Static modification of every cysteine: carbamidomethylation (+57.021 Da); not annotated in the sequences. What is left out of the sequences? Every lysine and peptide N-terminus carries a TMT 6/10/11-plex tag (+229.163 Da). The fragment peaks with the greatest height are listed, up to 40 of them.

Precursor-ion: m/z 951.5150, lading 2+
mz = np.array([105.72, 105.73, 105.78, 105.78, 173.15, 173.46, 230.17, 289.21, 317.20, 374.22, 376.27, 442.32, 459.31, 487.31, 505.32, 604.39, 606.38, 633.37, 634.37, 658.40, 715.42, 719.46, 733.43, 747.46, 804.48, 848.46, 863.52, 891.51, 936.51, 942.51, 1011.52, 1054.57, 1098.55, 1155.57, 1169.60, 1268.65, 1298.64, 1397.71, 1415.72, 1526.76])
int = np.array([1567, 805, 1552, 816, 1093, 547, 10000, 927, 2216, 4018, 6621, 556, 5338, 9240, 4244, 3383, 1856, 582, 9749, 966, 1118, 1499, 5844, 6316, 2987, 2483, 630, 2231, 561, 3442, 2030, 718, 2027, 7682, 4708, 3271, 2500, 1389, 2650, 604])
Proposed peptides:
  SGIFLGSYDEVEK (confidence 0.99)
PTMs: only the fixed ones | Calculated mass: 1901.0188 Da | Share of listed intensity explained: 93% | Bond coverage: 12 of 12 | Species: Chaetomium thermophilum | Precursor neutral mass: 1901.015 Da
Interpreted peaks: y1 = 376.27, y2 = 505.32, y3 = 604.39, y4 = 733.43, y5 = 848.46, y6 = 1011.52, y7 = 1098.55, y8 = 1155.57, y9 = 1268.65, y10 = 1415.72, b1 = 317.20, b2 = 374.22, b3 = 487.31, b4 = 634.37, b5 = 747.46, b6 = 804.48, b7 = 891.51, b8 = 1054.57, b9 = 1169.60, b10 = 1298.64, b11 = 1397.71, b12 = 1526.76, y4-H2O = 715.42, a1 = 289.21, a3 = 459.31, a4 = 606.38, a5 = 719.46, a7 = 863.52, p-H2O 2+ = 942.51, cleaved tag = 230.17

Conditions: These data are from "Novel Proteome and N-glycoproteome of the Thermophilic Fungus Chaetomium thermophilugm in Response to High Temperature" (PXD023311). Taxonomy: Thermochaetoides thermophila. Experimental condition: strain: CGMCC 3.17990; material: mycelium; medium: CCM medium; time: 3 days growth; temperature: 30, 50 and 55 °C mixed in one TMT set; fraction: 14. The proteins were cleaved with trypsin. MS/MS on Q Exactive Plus, fragmentation by HCD.